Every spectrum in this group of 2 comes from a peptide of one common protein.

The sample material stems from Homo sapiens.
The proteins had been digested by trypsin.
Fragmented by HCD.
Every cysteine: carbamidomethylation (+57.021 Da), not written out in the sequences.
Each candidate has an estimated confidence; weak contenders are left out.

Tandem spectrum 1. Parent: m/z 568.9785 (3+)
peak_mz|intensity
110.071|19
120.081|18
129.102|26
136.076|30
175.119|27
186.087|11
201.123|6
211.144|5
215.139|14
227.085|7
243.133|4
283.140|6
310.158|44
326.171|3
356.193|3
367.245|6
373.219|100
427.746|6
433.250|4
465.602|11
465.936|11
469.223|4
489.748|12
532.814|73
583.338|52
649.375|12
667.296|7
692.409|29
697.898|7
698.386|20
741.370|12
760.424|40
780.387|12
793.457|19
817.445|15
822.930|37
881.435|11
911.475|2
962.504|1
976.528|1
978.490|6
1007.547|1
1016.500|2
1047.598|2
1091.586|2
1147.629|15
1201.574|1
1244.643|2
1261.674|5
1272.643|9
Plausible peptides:
* ANK(+226.08)TPLRPLDPTR (very likely)
Peak annotations:
y1: 175.119
y3: 373.219
y6: 698.386
y7^2+: 427.746
y9^2+: 532.814
y10^2+: 583.338
y11^2+: 760.424
y12^2+: 817.445
b2: 186.087
b7: 1007.547
y3-NH3: 356.193
y9-NH3: 1047.598
internal-PL: 211.144
internal-PLD: 326.171
internal-PLR: 367.245
internal-NK(+226.08): 469.223
internal-PLRPLD: 692.409

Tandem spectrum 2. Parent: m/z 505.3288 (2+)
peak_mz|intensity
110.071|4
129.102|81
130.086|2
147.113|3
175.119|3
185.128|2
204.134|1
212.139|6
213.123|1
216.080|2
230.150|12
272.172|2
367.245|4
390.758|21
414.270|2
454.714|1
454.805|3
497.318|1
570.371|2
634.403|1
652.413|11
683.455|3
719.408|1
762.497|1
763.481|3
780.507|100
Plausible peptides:
* TKPLRPLGK (near certain)
Peak annotations:
y1: 147.113
y2: 204.134
y4: 414.270
y5: 570.371
y6: 683.455
y7: 780.507
y7^2+: 390.758
y8^2+: 454.805
b2: 230.150
y1-H2O: 129.102
y1-NH3: 130.086
y7-NH3: 763.481
b2-H2O: 212.139
b2-NH3: 213.123
internal-PLR: 367.245
internal-PLRPLG: 634.403

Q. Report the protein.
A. Eukaryotic translation initiation factor 4 gamma 1 (EIF4G1, Q04637).